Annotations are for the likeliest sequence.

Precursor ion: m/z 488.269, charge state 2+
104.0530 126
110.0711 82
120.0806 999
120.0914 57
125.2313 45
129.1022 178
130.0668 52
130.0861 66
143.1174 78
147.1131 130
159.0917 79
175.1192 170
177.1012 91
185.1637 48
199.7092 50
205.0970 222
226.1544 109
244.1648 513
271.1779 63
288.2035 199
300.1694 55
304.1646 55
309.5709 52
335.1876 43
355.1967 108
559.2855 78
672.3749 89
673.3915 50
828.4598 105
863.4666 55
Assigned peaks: 147.1131 y1+ +K, 244.1648 y2+ +P, 559.2855 y4+ +WE, 672.3749 y5+ +L, 828.4598 y7+ +GV, 205.0970 b2+ +FG, 304.1646 b3+ +V, 129.1022 y1-H2O+, 130.0861 y1-NH3+, 226.1544 y2-H2O+, 355.1967 y3-H2O+, 177.1012 a2+, 300.1694 LW internal, 120.0806 F immonium, 159.0917 W immonium
Interpretation: FGVLWEPK
P(correct): 0.99
Theoretical neutral mass: 974.5226 Da; Explained intensity: 71%; From protein: TonB-dependent receptor (Rmet_4565, Q1LEJ9); Residues: 482-489

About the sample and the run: The biological source of the sample is Cupriavidus metallidurans CH34. Experimental condition: medium: Tris-buffered mineral salt medium with sodium gluconate. Digested with trypsin. Mass spectrometer: Orbitrap Exploris 480. Fragmentation method: HCD.